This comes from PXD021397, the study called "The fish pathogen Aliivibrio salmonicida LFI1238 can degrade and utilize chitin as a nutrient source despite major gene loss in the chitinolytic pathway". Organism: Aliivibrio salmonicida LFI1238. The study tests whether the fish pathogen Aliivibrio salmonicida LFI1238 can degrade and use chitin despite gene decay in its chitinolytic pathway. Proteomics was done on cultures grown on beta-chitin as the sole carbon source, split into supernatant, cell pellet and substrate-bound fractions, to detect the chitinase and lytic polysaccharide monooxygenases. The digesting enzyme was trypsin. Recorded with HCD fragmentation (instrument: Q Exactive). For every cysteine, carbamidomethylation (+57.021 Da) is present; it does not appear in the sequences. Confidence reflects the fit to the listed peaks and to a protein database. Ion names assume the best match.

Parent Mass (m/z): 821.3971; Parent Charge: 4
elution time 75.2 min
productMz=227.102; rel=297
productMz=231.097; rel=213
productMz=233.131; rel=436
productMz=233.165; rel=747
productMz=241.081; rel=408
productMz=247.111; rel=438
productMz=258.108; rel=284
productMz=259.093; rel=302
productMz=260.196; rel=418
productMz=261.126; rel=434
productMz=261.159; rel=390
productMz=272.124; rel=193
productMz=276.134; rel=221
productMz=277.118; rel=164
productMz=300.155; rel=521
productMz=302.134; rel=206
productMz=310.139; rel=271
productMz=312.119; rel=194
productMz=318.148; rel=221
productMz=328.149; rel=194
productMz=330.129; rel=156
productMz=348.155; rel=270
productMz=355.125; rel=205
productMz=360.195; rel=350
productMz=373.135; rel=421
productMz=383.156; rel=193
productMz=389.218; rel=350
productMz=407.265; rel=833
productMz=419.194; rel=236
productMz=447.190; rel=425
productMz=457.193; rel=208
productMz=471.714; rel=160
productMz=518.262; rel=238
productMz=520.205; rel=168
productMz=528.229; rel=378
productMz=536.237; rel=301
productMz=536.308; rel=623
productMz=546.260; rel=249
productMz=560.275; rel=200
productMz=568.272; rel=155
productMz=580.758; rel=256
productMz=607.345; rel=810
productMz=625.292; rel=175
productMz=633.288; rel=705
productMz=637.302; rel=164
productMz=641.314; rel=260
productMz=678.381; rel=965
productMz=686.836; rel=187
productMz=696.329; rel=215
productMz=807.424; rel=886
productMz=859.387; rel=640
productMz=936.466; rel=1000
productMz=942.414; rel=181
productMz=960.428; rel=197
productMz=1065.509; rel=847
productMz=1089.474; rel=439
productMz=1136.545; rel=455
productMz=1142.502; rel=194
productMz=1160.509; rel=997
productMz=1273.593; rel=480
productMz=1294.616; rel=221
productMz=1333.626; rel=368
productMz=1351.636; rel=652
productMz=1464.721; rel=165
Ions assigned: 260.196 y2; 407.265 y3; 536.308 y4; 607.345 y5; 678.381 y6; 807.424 y7; 936.466 y8; 1065.509 y9; 1136.545 y10; 1294.616 y12; 1351.636 y13; 1464.721 y14; 261.159 b2; 389.218 b3; 518.262 b4; 633.288 b5; 859.387 b7; 960.428 b8; 1089.474 b9; 1160.509 b10; 1273.593 b11; 1333.626 y13-H2O; 942.414 b8-H2O; 1142.502 b10-H2O; 233.165 a2; 227.102 internal-PE; 231.097 internal-ET; 233.131 internal-M[Oxidation]I-CO; 241.081 internal-EE-H2O; 247.111 internal-VM[Oxidation]; 258.108 internal-QE; 259.093 internal-EE; 261.126 internal-M[Oxidation]I; 272.124 internal-EAA; 276.134 internal-FQ; 277.118 internal-EF; 300.155 internal-IGE; 302.134 internal-TEA; 310.139 internal-PET-H2O; 312.119 internal-AEE-H2O; 318.148 internal-M[Oxidation]IG; 328.149 internal-PET; 330.129 internal-AEE; 348.155 internal-AEF; 355.125 internal-QED-H2O; 360.195 internal-IVM[Oxidation]; 373.135 internal-QED; 419.194 internal-AAEF; 447.190 internal-M[Oxidation]IGE; 457.193 internal-PETE; 520.205 internal-FQED; 528.229 internal-PETEA; 641.314 internal-PETEAI
Likeliest peptide: LFQEDPETEAIVM[Oxidation]IGEIGGTAEEEAAEFIK - 0.99
PTMs: oxidation on M13
Elemental formula: C144H224N32O53S
Matched intensity: 91%
Backbone bonds with an ion: 21 of 29
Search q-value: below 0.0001
Protein: Succinate--CoA ligase [ADP-forming] subunit alpha (sucD, B6EHV7)
Species: Aliivibrio salmonicida